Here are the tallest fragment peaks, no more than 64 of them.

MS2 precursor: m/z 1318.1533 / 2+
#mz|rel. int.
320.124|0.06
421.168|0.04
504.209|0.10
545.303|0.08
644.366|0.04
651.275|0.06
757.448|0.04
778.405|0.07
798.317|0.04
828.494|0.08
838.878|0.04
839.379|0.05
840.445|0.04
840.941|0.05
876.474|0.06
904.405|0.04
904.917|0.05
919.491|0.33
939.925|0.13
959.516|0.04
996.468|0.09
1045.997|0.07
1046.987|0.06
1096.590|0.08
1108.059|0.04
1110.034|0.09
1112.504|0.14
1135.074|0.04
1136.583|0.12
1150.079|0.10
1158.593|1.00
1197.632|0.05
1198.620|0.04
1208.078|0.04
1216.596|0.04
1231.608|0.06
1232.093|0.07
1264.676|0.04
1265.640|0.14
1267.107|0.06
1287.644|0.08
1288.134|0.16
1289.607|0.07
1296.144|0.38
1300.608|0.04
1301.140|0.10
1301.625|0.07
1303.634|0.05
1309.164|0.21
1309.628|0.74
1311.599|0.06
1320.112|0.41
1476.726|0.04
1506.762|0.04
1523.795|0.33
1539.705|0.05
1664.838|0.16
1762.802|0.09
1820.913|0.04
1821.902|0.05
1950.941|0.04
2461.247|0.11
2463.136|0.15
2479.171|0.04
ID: [+57.0215]-FDTTFESARPTQTHMALVQLER (less likely, 35%); FD[+57.0215]TTFESARPTQTHMALVQLER (less likely, 35%); other (less likely, 30%)
Marked peaks (best match): {"y4": 545.303, "y5": 644.366, "y6": 757.448, "y7": 828.494, "y8": 959.516, "y9": 1096.590, "y10": 1197.632, "y13": 1523.795, "y14^2+": 840.445, "y16^2+": 919.491, "y19^2+": 1108.059, "y20^2+": 1158.593, "b2": 320.124, "b3": 421.168, "b6": 798.317, "b9": 1112.504, "b13": 1539.705, "b14^2+": 838.878, "b15^2+": 904.405, "b16^2+": 939.925, "b17^2+": 996.468, "b18^2+": 1045.997, "b19^2+": 1110.034, "y13-17": 1506.762, "y16-17": 1820.913, "y20-17^2+": 1150.079, "b4-18": 504.209, "b5-18": 651.275, "prec-18^2+": 1309.164, "prec-17^2+": 1309.628, "b14^2+ iso1": 839.379, "y14^2+ iso1": 840.941, "y16-17 iso1": 1821.902}

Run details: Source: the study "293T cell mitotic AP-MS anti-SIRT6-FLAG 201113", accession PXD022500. The sample material stems from Homo sapiens. The sample: strain: HEK293T; material: cells; treatment: paclitaxel (mitotic arrest); time: mitosis; medium: DMEM with 10% fetal bovine serum; extract: anti-FLAG immunoprecipitation, in-gel digest. Digestion of the proteins employed trypsin. Data were collected with HCD fragmentation on Q Exactive HF.